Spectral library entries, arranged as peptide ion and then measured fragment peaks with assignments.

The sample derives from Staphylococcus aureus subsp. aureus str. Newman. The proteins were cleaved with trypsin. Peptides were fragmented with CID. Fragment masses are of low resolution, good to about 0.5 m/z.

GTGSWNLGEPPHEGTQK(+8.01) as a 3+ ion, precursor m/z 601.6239
'442.26': 49
'451.37': 999 = y8++
'452.30': 44
'471.25': 41
'472.20': 27
'478.38': 26
'494.83': 27
'506.69': 68
'507.36': 31
'513.95': 30
'515.86': 30
'530.23': 26
'535.37': 54
'537.10': 35
'541.51': 33
'544.34': 898 = y10++
'545.43': 61
'549.03': 74
'550.31': 33
'558.38': 25
'563.38': 25
'568.24': 33
'569.31': 44
'570.25': 23
'575.01': 121
'575.63': 25
'576.68': 28
'581.07': 453
'581.68': 26
'583.01': 84 = y16+++
'584.01': 140
'584.97': 76
'586.32': 56
'589.84': 527
'591.11': 27
'592.09': 34
'593.07': 124
'594.36': 26
'637.40': 27
'649.35': 57
'657.04': 25
'657.99': 352 = y12++
'658.90': 30
'681.47': 66
'698.41': 73
'699.42': 65
'717.57': 27
'730.63': 33
'747.04': 27
'750.91': 246 = y13++
'751.60': 81
'794.60': 192 = y14++
'804.53': 38 = y7
'813.85': 35
'814.62': 34
'815.88': 35
'823.10': 783 = y15++
'823.98': 80
'825.23': 23
'884.37': 120 = b9-H2O or y8-NH3
'885.40': 42
'901.55': 94 = y8
'902.49': 90
'1087.67': 27 = y10
Est. probability: 99%

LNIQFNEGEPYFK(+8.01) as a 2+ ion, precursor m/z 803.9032
'302.24': 46 = y2
'341.22': 72 = b3
'452.39': 31 = b4-NH3
'469.37': 81 = b4
'561.43': 45
'562.36': 999 = y4
'563.34': 174 = y4 isotope
'571.48': 34
'599.46': 95 = b5-NH3
'616.36': 75 = b5
'624.73': 51
'633.65': 44
'673.11': 50
'682.08': 56
'690.55': 384 = y11++
'691.45': 65 = y5
'713.38': 52 = b6-NH3
'730.35': 42
'734.38': 41
'739.93': 292
'740.69': 32
'747.63': 54 = y12++
'748.43': 276 = y6
'749.49': 78 = y6 isotope
'786.72': 151
'795.27': 75
'825.58': 32
'842.51': 126 = b7-NH3
'843.60': 49 = b7-NH3 isotope
'859.54': 70
'877.52': 115 = y7
'878.49': 37 = y7 isotope
'899.63': 39 = b8-NH3
'900.73': 61
'901.50': 71
'902.43': 39
'916.39': 35 = b8
'983.13': 47
'983.83': 34
'991.51': 357 = y8
'992.51': 187 = y8 isotope
'995.52': 34
'996.78': 61
'1010.53': 41
'1011.52': 106
'1027.60': 64 = b9-H2O
'1028.58': 294 = b9-NH3
'1029.61': 144 = b9-NH3 isotope
'1042.84': 31
'1045.56': 256 = b9
'1046.67': 131 = b9 isotope
'1047.76': 42
'1109.47': 181
'1110.22': 45
'1138.60': 533 = y9
'1139.62': 288 = y9 isotope
'1249.74': 61
'1266.65': 299 = y10
'1267.69': 121 = y10 isotope
'1305.63': 48 = b11
'1379.81': 169 = y11
'1380.87': 60 = y11 isotope
'1452.79': 60 = b12
'1453.86': 32 = b12 isotope
Est. probability: 99%